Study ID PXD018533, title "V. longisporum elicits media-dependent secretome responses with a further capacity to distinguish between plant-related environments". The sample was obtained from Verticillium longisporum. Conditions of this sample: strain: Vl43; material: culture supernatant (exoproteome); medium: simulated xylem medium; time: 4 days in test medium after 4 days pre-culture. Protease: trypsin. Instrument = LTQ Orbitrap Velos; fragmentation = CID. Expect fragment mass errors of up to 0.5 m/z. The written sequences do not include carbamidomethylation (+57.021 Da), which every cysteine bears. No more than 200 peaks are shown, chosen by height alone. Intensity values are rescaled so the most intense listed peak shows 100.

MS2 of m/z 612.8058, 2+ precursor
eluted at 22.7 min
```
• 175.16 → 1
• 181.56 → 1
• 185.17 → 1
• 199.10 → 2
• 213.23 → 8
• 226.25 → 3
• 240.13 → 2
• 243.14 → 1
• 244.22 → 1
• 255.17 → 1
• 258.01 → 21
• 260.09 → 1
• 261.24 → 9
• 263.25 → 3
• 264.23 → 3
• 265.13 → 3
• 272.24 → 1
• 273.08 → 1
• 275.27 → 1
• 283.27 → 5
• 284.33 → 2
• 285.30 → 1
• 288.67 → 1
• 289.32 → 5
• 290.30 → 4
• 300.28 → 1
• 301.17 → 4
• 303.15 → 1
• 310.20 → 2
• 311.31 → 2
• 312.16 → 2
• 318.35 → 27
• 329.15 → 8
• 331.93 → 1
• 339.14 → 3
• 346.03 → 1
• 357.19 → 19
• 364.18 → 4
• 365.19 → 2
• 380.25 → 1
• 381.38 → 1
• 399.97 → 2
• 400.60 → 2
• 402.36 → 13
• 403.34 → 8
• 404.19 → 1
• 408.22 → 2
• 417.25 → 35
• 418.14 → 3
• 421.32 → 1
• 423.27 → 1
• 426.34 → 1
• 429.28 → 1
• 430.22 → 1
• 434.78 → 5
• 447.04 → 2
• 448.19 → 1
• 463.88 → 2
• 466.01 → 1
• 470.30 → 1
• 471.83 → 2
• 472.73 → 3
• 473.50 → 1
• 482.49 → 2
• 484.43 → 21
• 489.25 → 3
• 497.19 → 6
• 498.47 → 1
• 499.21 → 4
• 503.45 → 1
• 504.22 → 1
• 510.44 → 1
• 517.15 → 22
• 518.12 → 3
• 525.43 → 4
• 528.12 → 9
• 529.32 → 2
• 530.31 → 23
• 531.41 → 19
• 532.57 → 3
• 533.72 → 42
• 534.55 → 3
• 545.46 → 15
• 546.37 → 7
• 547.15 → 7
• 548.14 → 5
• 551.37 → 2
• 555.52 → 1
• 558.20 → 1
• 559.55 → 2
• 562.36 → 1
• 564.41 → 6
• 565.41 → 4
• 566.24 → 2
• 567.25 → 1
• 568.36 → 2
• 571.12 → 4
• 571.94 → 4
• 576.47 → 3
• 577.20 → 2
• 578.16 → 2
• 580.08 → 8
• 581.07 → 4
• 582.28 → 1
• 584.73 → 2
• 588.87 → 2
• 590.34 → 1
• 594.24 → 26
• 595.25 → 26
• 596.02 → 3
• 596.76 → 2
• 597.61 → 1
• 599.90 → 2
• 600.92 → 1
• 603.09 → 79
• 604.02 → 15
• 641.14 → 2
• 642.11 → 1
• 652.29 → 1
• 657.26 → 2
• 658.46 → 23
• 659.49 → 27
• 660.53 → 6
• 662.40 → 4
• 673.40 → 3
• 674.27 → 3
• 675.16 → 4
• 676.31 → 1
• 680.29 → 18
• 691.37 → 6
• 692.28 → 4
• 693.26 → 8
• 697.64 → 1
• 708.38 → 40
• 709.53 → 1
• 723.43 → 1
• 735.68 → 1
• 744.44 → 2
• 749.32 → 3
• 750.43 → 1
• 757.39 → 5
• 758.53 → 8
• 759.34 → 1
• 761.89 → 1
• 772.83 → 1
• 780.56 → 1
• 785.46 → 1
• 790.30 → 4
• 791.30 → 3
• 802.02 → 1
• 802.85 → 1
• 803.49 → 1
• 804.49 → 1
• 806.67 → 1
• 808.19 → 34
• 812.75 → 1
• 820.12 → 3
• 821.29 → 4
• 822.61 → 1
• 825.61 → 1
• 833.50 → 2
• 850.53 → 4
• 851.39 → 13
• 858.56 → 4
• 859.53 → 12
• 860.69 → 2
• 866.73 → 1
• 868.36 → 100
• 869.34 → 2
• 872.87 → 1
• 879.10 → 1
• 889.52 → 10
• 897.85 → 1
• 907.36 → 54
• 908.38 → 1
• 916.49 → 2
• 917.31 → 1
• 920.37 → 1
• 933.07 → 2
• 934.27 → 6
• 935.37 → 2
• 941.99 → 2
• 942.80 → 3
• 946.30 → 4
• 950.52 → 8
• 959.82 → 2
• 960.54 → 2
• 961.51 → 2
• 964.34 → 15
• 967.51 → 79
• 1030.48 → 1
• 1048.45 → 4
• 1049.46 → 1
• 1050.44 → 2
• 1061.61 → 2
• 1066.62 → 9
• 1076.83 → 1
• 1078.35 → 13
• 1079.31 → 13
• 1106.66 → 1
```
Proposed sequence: SAVVCYQVGNK (very strong, 99%)
Modifications: only the fixed ones; Calculated mass: 1223.5969 Da; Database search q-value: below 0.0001
Peaks accounted for:
  258.01 b3
  261.24 y2
  301.17 y3-NH3
  318.35 y3
  329.15 a4
  339.14 b4-H2O
  357.19 b4
  417.25 y4
  418.14 y4 isotope
  484.43 y8^2+
  499.21 b5-H2O
  517.15 b5
  518.12 b5 isotope
  533.72 y9^2+
  545.46 y5
  546.37 y5 isotope
  680.29 b6
  691.37 y6-NH3
  708.38 y6
  709.53 y6 isotope
  790.30 b7-H2O
  808.19 b7
  851.39 y7-NH3
  868.36 y7
  869.34 y7 isotope
  889.52 b8-H2O
  907.36 b8
  908.38 b8 isotope
  964.34 b9
  967.51 y8
  1066.62 y9
  1078.35 b10